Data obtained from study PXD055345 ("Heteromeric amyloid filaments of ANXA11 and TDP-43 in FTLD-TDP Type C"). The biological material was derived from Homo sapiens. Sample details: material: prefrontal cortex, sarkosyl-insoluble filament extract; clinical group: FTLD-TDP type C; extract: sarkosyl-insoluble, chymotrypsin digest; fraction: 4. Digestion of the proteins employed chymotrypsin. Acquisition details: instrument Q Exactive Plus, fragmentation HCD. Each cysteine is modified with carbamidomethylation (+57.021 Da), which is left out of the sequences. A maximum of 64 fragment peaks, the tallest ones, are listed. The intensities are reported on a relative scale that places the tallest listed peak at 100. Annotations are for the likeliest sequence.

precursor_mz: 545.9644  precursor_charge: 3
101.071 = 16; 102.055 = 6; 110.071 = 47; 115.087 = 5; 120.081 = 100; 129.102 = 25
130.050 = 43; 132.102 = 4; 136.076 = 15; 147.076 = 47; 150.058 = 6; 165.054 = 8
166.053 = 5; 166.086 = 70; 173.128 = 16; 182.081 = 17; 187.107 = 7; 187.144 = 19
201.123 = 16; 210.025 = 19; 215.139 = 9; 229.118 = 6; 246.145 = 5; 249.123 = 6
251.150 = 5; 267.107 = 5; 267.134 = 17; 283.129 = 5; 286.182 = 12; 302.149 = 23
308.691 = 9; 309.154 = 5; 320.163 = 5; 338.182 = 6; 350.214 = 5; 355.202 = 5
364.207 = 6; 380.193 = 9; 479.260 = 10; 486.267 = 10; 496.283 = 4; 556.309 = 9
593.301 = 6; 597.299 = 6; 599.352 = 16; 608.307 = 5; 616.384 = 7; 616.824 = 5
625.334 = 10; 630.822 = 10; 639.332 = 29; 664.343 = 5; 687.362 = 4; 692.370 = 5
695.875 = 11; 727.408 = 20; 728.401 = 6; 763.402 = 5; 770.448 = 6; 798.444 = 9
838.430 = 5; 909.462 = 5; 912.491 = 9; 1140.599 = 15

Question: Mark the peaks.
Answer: 147.076 [y(1)], 246.145 [y(2)], 496.283 [y(4)], 625.334 [y(5)], 215.139 [b(2)], 486.267 [b(4)], 599.352 [b(5)], 727.408 [b(6)], 364.207 [b(6)^2], 798.444 [b(7)], 912.491 [b(8)], 1140.599 [b(10)], 639.332 [b(11)^2], 695.875 [b(12)^2], 130.050 [y(1)-NH3], 229.118 [y(2)-NH3], 479.260 [y(4)-NH3], 608.307 [y(5)-NH3], 355.202 [b(6)-H2O^2], 630.822 [b(11)-NH3^2], 687.362 [b(12)-NH3^2], 187.144 [a(2)], 770.448 [a(7)], 251.150 [internal-HL], 267.107 [internal-EH], 380.193 [internal-EHL], 101.071 [Imm-Q], 102.055 [Imm-E], 110.071 [Imm-H]

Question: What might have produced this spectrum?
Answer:
1) TIRDLQANVEHLVQ (prob. 0.99)

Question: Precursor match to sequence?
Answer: Error in ppm: -1.6 (calculated m/z 545.9653).

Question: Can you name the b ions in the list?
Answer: b2, b4, b5, b6, b7, b8, b10, b11 and b12.

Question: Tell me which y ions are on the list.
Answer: y1, y2, y4 and y5.

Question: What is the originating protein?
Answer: ATP-dependent 6-phosphofructokinase, muscle type (PFKM, P08237), residues 601 to 614.